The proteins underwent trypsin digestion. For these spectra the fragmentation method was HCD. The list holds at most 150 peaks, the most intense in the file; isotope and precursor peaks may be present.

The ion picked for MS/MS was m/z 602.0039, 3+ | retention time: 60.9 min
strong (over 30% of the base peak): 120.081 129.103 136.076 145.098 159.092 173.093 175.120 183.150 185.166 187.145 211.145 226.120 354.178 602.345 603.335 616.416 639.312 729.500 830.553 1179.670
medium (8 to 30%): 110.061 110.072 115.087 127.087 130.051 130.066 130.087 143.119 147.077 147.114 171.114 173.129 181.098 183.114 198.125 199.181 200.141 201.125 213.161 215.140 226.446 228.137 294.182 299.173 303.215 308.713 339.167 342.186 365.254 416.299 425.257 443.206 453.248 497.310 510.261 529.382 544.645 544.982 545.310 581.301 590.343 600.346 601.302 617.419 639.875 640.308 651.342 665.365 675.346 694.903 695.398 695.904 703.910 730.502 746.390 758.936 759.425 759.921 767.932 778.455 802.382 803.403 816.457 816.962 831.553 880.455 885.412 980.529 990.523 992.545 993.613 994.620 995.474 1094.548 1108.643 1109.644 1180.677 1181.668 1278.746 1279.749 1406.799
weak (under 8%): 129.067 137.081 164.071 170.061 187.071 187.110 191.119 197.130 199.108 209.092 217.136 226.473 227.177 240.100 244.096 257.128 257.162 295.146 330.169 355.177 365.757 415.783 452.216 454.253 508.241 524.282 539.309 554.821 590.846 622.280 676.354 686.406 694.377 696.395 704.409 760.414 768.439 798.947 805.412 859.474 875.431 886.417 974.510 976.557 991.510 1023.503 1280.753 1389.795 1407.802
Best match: ATPQQVADYTLSLLKR
Estimated confidence: confident, 99%
Alternatives: none in contention
Error: +0.5 ppm | Share of listed intensity explained: 58% | Bond coverage: 14 of 15 | Observed mass: 1802.990 Da | Residues whose order the peaks leave open: A1-T2
Assignments:
- 175.12: y1
- 303.22: y2
- 416.30: y3
- 529.38: y4
- 616.42: y5
- 308.71: y5++
- 729.50: y6
- 365.25: y6++
- 830.55: y7
- 415.78: y7++
- 993.61: y8
- 497.31: y8++
- 1108.64: y9
- 554.82: y9++
- 1179.67: y10
- 590.34: y10++
- 1278.75: y11
- 639.88: y11++
- 1406.80: y12
- 703.91: y12++
- 767.93: y13++
- 816.46: y14++
- 544.65: y14+++
- 173.09: b2
- 200.14: y3-NH3++
- 1389.80: y12-NH3
- 694.90: y12-H2O++
- 695.40: y12-NH3++
- 758.94: y13-H2O++
- 759.43: y13-NH3++
- 145.10: a2
- 143.12: VA-CO internal
- 171.11: VA internal
- 173.13: LS-CO internal
- 181.10: TP-H2O internal
- 183.11: LS-H2O internal
- 187.07: AD internal
- 187.15: TL-CO internal
- 197.13: TL-H2O internal
- 198.13: PQ-CO internal
- 199.11: TP internal
- 199.18: LL-CO internal
- 201.13: LS internal
- 215.14: TL internal
- 226.12: PQ internal
- 227.18: LL internal
- 228.14: QV internal
- 299.17: QVA internal
- 354.18: PQQ internal
- 453.25: PQQV internal
- 524.28: PQQVA internal
- 639.31: PQQVAD internal
- 136.08: imm(Y)
- 137.08: imm(Y) isotope
- 365.76: y6++ isotope
- 454.25: PQQV internal isotope
- 544.98: y14+++ isotope
- 590.85: y10++ isotope
- 617.42: y5 isotope
- 695.90: y12-NH3++ isotope
- 704.41: y12++ isotope
- 730.50: y6 isotope
- 759.92: y13-NH3++ isotope
- 768.44: y13++ isotope
- 816.96: y14++ isotope
- 831.55: y7 isotope
- 994.62: y8 isotope
- 1109.64: y9 isotope
- 1180.68: y10 isotope
- 1279.75: y11 isotope
- 1280.75: y11 2nd isotope
- 1407.80: y12 isotope